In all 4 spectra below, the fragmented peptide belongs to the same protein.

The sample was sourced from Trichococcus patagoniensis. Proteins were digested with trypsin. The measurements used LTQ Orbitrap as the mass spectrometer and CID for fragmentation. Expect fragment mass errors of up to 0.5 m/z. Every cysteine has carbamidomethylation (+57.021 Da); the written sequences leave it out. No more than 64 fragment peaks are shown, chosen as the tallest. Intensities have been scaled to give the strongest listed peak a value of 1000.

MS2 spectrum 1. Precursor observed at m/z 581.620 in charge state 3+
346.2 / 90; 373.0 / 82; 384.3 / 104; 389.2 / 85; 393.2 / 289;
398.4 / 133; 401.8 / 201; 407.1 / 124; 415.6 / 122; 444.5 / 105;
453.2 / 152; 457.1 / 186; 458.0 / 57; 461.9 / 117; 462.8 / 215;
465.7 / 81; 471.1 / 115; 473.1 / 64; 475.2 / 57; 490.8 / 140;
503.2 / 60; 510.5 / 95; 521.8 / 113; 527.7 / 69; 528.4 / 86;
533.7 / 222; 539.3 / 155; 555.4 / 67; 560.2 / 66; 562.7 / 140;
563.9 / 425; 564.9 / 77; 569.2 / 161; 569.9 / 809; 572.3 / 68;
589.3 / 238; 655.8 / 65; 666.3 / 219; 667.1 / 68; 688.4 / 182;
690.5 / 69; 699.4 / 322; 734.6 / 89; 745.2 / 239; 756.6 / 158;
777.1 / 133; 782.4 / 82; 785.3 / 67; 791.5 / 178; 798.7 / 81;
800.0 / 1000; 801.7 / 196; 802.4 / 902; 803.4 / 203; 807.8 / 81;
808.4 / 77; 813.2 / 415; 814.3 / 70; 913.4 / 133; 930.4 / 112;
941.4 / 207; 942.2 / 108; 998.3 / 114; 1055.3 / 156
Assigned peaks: y3 at 346.2, y4 at 475.2, y5 at 589.3, y6 at 688.4, y7 at 745.2, y8 at 802.4, y8++ at 401.8, y9 at 930.4, y9++ at 465.7, y10++ at 539.3, y13++ at 756.6, y14++ at 800.0, b5 at 503.2, b6 at 666.3, b7 at 813.2, b7++ at 407.1, b8 at 941.4, b8++ at 471.1, b9 at 998.3, b10 at 1055.3, b10++ at 528.4, b15++ at 798.7, y5-NH3 at 572.3, b9-H2O++ at 490.8, b6 iso1 at 667.1, y8 iso1 at 803.4, b7 iso1 at 814.3, b8 iso1 at 942.2
Putative peptide: GSSDRYFQGGVNEAKK
Reliability: 0.99

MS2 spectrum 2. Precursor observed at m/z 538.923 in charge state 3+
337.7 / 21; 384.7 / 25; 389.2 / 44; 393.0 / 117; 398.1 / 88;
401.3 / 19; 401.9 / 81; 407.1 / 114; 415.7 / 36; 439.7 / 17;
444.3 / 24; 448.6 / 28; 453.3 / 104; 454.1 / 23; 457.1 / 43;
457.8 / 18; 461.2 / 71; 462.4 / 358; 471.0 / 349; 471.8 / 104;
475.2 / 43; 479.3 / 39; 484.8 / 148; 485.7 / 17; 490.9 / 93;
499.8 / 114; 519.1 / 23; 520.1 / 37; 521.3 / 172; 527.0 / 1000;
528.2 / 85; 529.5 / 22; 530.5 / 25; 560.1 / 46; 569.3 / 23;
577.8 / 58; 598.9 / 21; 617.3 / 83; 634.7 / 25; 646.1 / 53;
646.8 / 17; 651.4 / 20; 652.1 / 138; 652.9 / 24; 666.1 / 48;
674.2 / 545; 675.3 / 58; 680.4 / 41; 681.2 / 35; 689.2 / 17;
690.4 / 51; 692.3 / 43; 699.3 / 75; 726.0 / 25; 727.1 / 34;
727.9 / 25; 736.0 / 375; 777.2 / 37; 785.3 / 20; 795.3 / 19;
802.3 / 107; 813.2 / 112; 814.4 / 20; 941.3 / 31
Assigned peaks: y4 at 461.2, y6 at 617.3, y7 at 674.2, y7++ at 337.7, y8 at 802.3, y8++ at 401.9, y12++ at 692.3, y13++ at 736.0, b6 at 666.1, b7 at 813.2, b7++ at 407.1, b8 at 941.3, b8++ at 471.0, b9++ at 499.8, b10++ at 528.2, b11++ at 577.8, b13++ at 699.3, b7-H2O++ at 398.1, b9-H2O++ or y13+++ at 490.9, y7 iso1 at 675.3, b7 iso1 at 814.4
Putative peptide: GSSDRYFQGGVNEAK
Reliability: 0.99

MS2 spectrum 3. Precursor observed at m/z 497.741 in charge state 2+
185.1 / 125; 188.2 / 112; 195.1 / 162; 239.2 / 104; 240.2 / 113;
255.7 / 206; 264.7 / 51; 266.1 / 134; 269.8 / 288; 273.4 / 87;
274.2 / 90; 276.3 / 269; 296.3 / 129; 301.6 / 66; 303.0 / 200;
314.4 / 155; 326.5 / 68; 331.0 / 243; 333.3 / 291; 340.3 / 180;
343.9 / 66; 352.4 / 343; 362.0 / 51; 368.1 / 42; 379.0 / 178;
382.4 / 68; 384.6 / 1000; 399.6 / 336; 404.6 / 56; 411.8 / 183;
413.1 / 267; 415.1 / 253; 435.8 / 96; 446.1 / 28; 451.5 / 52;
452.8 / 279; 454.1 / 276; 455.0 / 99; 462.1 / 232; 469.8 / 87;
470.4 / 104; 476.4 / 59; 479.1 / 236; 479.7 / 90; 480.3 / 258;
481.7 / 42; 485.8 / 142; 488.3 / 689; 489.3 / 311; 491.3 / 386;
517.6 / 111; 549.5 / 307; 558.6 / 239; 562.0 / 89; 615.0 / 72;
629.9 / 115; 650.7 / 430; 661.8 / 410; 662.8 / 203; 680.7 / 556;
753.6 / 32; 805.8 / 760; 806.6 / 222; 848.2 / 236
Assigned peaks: y2 at 276.3, y5 at 549.5, y8 at 806.6, b4 at 333.3, p-H2O++ at 488.3
Putative peptide: GMGSLAAMEK
Reliability: 0.90

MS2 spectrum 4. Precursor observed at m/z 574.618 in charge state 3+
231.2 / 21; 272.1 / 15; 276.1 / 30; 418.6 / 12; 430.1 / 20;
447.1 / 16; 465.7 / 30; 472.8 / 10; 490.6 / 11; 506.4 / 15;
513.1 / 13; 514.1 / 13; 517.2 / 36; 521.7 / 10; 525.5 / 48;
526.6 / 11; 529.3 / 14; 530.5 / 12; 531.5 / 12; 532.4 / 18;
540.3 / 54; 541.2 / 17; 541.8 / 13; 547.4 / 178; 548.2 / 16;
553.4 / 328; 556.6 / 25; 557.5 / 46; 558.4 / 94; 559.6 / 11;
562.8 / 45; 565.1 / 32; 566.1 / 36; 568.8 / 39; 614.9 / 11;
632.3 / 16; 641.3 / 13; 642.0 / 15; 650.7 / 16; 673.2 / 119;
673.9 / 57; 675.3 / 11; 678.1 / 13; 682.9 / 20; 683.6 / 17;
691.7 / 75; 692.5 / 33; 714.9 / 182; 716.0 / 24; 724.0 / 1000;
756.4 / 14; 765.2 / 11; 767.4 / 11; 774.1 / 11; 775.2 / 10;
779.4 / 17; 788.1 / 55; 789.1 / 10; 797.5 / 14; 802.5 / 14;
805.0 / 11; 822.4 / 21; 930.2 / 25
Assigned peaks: y5 at 565.1, y8 at 822.4, y12++ at 673.2, b4 at 540.3, b13-H2O++ or y13-H2O++ at 714.9, y13++ or b13++ at 724.0, b4 iso1 at 541.2
Putative peptide: FKTYRGM[Oxidation]GSLAAM[Oxidation]EK
Reliability: 0.99

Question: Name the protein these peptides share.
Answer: Inosine-5'-monophosphate dehydrogenase (guaB, A0A2T5IIF9).

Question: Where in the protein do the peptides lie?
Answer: FKTYRGMGSLAAMEK (387-401), GMGSLAAMEK (392-401), GSSDRYFQGGVNEAK (402-416), GSSDRYFQGGVNEAKK (402-417).

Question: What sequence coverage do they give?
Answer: Coverage: 31 of 494 residues, 6%.